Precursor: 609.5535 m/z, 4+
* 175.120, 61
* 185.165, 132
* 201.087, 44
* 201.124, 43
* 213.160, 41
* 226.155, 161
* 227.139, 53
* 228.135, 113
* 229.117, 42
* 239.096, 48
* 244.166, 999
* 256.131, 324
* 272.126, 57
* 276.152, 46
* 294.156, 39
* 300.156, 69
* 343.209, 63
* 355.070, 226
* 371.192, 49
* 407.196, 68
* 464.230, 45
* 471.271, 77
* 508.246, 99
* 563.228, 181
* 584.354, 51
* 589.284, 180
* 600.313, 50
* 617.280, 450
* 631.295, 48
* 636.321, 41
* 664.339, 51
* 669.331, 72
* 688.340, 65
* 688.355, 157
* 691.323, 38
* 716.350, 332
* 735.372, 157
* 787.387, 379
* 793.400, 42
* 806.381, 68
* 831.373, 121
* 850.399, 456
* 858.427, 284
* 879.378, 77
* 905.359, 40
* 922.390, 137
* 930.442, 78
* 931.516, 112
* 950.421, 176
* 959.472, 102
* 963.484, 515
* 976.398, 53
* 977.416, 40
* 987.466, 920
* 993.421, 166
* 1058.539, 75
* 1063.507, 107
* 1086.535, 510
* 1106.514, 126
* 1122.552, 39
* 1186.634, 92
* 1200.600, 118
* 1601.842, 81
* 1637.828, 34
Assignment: GVHEGHVAAEVIAGMK(carb)HYFDPK (probable)
Mods: carbamylation on K16
Chemical formula: C109H163N31O31S
Calculated monoisotopic mass: 2434.1852 Da
Precursor mass error: -0.1 ppm
Bond coverage: 13 of 21
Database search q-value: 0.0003
Precursor neutral mass: 2434.185 Da
Residues whose order the peaks leave open: V2-H3, E4-H6, A13-G14, M15-K16, Y18-D20, P21-K22
What each peak is: y(2) 244.166, y(5) 669.331, y(6) 806.381, y(21)^3+ 793.400, b(3) 294.156, b(6) 617.280, b(7) 716.350, b(8) 787.387, b(9) 858.427, b(10) 987.466, b(11) 1086.535, b(12)^2+ 600.313, b(14)^2+ 664.339, y(2)-H2O 226.155, y(2)-NH3 227.139, y(7)-H2O 959.472, a(6) 589.284, a(7) 688.355, a(11) 1058.539, internal VI-CO 185.165, internal AE 201.087, internal EV-CO 201.124, internal VI 213.160, internal EV 229.117, internal AAE 272.126, internal AEV 300.156, internal VAAE 371.192, internal HYFD 563.228

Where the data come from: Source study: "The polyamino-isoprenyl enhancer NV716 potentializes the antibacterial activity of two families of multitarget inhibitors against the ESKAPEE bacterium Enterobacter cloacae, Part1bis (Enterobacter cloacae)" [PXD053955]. Sampled organism(s): Enterobacter cloacae. Experimental condition: strain: ATCC 23355; material: cell lysate; extract: streptavidin enrichment of click-labelled proteins. Protein cleavage by trypsin. The instrument was Q Exactive Plus. Peaks come from MaxQuant's processed lists, in which most multiply charged fragments are given as 1+.